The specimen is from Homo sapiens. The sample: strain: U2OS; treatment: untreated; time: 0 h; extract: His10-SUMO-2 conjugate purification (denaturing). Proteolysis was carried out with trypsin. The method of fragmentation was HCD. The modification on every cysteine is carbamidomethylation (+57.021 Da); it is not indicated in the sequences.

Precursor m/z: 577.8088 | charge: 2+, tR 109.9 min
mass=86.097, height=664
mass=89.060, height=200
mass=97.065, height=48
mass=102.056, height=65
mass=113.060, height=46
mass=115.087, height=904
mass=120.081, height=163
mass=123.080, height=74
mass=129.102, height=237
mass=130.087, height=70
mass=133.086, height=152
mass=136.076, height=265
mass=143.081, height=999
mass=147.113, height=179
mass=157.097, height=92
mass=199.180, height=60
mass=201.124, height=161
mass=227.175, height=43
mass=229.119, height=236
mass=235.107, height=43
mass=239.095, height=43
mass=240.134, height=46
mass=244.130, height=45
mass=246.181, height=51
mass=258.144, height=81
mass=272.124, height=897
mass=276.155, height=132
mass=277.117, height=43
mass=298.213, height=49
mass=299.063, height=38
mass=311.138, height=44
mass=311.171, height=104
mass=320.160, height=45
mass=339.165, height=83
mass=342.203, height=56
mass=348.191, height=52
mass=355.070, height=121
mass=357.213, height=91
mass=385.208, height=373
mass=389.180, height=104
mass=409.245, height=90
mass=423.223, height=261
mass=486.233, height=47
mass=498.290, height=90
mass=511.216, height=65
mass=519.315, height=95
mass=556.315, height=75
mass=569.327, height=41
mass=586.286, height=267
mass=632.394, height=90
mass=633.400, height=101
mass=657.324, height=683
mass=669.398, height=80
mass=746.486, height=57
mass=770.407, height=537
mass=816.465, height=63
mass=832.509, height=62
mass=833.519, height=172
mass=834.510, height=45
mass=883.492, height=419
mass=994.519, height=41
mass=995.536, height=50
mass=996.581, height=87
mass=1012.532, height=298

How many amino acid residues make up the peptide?
It has 9 residues.

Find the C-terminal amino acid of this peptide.
That is lysine (K).

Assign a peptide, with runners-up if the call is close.
(carb)-VELIAYFEK (0.99)

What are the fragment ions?
86.10 → L/I immonium
102.06 → E immonium
115.09 → a1
120.08 → F immonium
129.10 → y1-H2O
130.09 → y1-NH3
136.08 → Y immonium
143.08 → b1
147.11 → y1
199.18 → internal-LI-CO
227.18 → internal-LI
235.11 → internal-AY
244.13 → a2
258.14 → y2-H2O
272.12 → b2
276.16 → y2
277.12 → internal-FE
298.21 → internal-LIA
311.14 → internal-YF
320.16 → y5-H2O++
348.19 → internal-IAY
357.21 → a3
385.21 → b3
423.22 → y3
498.29 → b4
511.22 → internal-AYFE
569.33 → b5
586.29 → y4
657.32 → y5
770.41 → y6
883.49 → y7
994.52 → y8-H2O
1012.53 → y8

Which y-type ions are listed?
y1, y2, y3, y4, y5, y6, y7 and y8.

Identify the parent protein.
Methyl-CpG-binding protein 2 (MECP2, P51608), residues 136 to 144.

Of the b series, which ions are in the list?
b1, b2, b3, b4 and b5.